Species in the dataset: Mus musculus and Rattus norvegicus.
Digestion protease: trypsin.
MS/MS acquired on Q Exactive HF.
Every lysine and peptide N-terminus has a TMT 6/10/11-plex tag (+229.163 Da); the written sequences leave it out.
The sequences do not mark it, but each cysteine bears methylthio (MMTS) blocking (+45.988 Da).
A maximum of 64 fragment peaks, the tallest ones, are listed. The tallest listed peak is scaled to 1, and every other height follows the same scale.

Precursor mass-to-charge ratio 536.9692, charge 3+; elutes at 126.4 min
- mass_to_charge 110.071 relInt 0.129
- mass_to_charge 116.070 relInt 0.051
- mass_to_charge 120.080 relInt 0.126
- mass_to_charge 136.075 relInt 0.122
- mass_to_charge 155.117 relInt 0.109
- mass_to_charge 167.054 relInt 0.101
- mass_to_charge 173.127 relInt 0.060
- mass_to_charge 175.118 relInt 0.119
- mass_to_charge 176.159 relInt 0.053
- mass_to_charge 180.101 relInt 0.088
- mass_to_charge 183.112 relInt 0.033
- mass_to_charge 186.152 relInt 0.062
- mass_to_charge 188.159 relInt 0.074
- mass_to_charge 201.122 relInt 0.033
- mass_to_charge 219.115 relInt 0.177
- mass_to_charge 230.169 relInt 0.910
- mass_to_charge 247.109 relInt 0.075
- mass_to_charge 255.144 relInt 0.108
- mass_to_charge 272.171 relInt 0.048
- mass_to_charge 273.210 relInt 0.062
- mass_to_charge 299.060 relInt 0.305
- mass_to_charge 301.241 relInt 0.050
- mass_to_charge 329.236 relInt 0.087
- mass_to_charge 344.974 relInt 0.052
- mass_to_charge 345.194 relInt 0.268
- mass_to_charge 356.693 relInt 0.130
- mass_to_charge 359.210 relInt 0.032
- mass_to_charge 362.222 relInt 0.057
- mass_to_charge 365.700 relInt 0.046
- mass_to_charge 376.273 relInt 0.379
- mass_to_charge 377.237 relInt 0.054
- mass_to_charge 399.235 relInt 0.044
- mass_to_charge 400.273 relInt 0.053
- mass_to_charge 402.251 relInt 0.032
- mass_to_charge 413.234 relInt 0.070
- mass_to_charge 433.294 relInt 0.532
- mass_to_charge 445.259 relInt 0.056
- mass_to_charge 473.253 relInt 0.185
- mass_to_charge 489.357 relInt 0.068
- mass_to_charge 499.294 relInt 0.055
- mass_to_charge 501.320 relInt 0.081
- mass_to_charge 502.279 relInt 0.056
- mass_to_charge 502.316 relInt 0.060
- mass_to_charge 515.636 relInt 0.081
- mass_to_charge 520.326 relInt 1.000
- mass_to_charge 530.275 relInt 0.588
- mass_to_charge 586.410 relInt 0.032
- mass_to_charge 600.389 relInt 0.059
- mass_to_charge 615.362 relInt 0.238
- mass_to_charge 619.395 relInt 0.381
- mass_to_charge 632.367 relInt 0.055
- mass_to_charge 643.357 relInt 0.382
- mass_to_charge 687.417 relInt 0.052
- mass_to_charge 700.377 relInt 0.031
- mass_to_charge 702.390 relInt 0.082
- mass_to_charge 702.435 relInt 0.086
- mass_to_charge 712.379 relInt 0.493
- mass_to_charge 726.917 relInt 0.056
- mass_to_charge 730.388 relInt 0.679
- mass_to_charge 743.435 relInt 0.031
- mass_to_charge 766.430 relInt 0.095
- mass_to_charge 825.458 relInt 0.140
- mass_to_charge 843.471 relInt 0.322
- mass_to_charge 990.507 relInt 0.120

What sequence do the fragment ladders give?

The precursor at m/z 536.9692, charge 3+, has a neutral mass of 1607.886 Da.

Beginning at water plus a proton (19.018), read the y ions from the C-terminus:
y1 376.273: +357.255 = K(+229.16)
y2 433.294: +57.021 = G
y3 520.326: +87.032 = S
y4 619.395: +99.069 = V
y5 766.430: +147.035 = M(+15.99)
MH+ exceeds the last y ion by 842.46, corresponding to an open gap

Series: b; read from: N-terminus; start: a proton (1.007):
b1 345.194: +344.187 = D with the terminal +229.16
b2 473.253: +128.059 = Q
b3 530.275: +57.022 = G
b4 643.357: +113.082 = L/I
b5 730.388: +87.031 = S
b6 843.471: +113.083 = L/I
b7 990.507: +147.036 = M(+15.99)

This spectrum was matched to DQGLSIM[+15.9949]VSGK, which has a computed mass of 1607.896 Da. Telling L from I takes more than these masses.

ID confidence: confident, 99%
Peak identities: {"int(LS-CO)": 173.127, "int(LS-H2O)": 183.112, "int(LS)": 201.122, "int(M[+15.9949]V-CO)": 219.115, "tag ion": 230.169, "int(M[+15.9949]V)": 247.109, "b1": 345.194, "y1": 376.273, "y2": 433.294, "a2": 445.259, "b2": 473.253, "a3": 502.279, "y3-H2O": 502.316, "parent-CH4SO^3": 515.636, "y3": 520.326, "b3": 530.275, "a4": 615.362, "y4": 619.395, "b4": 643.357, "a5": 702.390, "y5-CH4SO": 702.435, "b5-H2O": 712.379, "b5": 730.388, "y5": 766.430, "b6-H2O": 825.458, "b6": 843.471, "b7": 990.507}
Likely also present: VATVSLPR [z=2] - y1 175.118, y2 272.171, b2 400.273, b3 501.320, b4 600.389, b5 687.417, y7 743.435